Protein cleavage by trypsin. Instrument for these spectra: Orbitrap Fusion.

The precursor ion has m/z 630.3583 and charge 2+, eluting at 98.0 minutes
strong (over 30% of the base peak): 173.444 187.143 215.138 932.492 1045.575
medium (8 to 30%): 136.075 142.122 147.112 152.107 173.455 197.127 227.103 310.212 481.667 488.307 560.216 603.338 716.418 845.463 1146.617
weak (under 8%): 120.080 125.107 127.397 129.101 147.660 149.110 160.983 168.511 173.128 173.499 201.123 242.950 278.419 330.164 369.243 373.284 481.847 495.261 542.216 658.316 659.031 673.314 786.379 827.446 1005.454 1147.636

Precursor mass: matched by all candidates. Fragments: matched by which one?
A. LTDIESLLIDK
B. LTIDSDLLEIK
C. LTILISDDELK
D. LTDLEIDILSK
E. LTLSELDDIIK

E.

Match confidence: confident, 99%
Peak labels:
129.101 → y1-H2O+
147.112 → y1+
173.128 → int LS-CO
187.143 → a2+
197.127 → b2-H2O+
201.123 → int LS
215.138 → b2+
310.212 → b3-H2O+
330.164 → int LSE
373.284 → y3+
488.307 → y4+
603.338 → y5+
716.418 → y6+
827.446 → y7-H2O+
845.463 → y7+
932.492 → y8+
1045.575 → y9+
1146.617 → y10+